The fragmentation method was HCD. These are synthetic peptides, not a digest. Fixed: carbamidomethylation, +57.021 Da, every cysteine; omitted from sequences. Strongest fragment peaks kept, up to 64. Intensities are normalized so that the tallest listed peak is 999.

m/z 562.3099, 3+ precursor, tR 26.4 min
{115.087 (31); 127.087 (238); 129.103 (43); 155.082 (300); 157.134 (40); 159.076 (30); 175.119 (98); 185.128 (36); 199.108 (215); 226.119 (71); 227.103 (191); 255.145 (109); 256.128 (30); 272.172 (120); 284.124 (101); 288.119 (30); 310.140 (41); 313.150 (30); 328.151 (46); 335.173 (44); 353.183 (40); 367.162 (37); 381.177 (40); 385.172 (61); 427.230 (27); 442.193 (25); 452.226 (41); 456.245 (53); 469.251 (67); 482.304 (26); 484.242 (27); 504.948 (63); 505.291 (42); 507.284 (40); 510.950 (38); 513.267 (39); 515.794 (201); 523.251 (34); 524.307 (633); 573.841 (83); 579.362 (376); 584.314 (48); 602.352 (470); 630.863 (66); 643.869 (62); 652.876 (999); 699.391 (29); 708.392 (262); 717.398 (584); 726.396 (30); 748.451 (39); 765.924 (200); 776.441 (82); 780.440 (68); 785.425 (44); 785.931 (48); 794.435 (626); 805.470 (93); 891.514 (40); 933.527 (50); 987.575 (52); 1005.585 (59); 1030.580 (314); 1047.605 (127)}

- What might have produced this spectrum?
  PGPETGVPQSRPPIPR
Estimated probability: 0.99

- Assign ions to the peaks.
  127.087 [a2]; 155.082 [b2]; 159.076 [internal TG]; 175.119 [y1]; 199.108 [internal PE-CO]; 226.119 [internal PQ]; 227.103 [internal PE]; 255.145 [y2-NH3]; 272.172 [y2]; 284.124 [internal GPE]; 288.119 [internal ETG]; 310.140 [internal PET-H2O]; 313.150 [internal PQS]; 328.151 [internal PET]; 353.183 [a4]; 381.177 [b4]; 385.172 [internal GPET]; 469.251 [internal PQSR]; 484.242 [internal PETGV]; 510.950 [y14+++]; 515.794 [y9-NH3++]; 524.307 [y9++]; 573.841 [y10++]; 579.362 [y5]; 602.352 [y11++]; 643.869 [y12-H2O++]; 652.876 [y12++]; 708.392 [y13-H2O++]; 717.398 [y13++]; 765.924 [y14++]; 785.425 [y15-H2O++]; 785.931 [y15-H2O++ isotope]; 794.435 [y15++]; 805.470 [y7-NH3]; 933.527 [y8-NH3]; 1030.580 [y9-NH3]; 1047.605 [y9]